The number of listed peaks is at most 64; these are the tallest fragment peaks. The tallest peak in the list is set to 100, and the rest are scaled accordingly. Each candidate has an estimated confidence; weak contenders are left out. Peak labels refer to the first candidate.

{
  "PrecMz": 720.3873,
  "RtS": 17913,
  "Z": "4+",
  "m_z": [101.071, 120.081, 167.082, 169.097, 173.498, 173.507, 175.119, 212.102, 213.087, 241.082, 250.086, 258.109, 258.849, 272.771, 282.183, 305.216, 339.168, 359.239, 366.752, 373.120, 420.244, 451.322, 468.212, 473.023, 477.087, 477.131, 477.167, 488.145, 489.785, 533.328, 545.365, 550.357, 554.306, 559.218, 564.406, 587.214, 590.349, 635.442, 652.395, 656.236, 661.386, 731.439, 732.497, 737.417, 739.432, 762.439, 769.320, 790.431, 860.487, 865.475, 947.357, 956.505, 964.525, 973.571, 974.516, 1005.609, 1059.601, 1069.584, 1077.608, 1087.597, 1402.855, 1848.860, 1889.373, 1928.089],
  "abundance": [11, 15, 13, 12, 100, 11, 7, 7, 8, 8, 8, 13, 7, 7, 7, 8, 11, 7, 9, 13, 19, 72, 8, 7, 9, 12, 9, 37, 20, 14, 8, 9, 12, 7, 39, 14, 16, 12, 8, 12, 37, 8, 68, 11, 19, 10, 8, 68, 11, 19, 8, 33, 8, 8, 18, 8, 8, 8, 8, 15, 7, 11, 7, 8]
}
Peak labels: 451.32 is y1, 790.43 is b4, 732.50 is y4, 564.41 is y2, 661.39 is b3, 488.15 is int(PDC(cam)D), 956.51 is b6-H2O, 420.24 is b1, 974.52 is b6, 1087.60 is b7, 587.21 is int(PDC(cam)DV), 533.33 is b2, 373.12 is int(PDC(cam)), 258.11 is int(QE), 169.10 is int(PA), 635.44 is y3, 101.07 is imm(Q), 762.44 is a4, 366.75 is y4 2+, 305.22 is intact tag, 1059.60 is a7, 213.09 is int(PD), 1069.58 is b7-H2O, 1005.61 is y6, 282.18 is int(LPA)
What it could be:
- (tmtpro)-DLQEPSIPDC(cam)DVSIC(cam)LPALK(tmtpro), probability 99%
Modified residues: a TMTpro tag on the N-terminus, carbamidomethylation on C10, carbamidomethylation on C15 and a TMTpro tag on K20 | Theoretical neutral mass: 2877.5113 Da | Mass error: +3.0 ppm | Intensity explained: 54% | Cleavages seen: 11 of 19 | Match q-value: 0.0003 | From protein: Checkpoint protein HUS1 (Hus1, Q8BQY8) | Protein positions: 145-164 | Taxon: Mus musculus

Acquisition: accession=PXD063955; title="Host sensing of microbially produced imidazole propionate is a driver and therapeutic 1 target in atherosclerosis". Species sampled: Mus musculus. Digested with trypsin. Mass spectrometer Orbitrap Fusion, fragmentation HCD.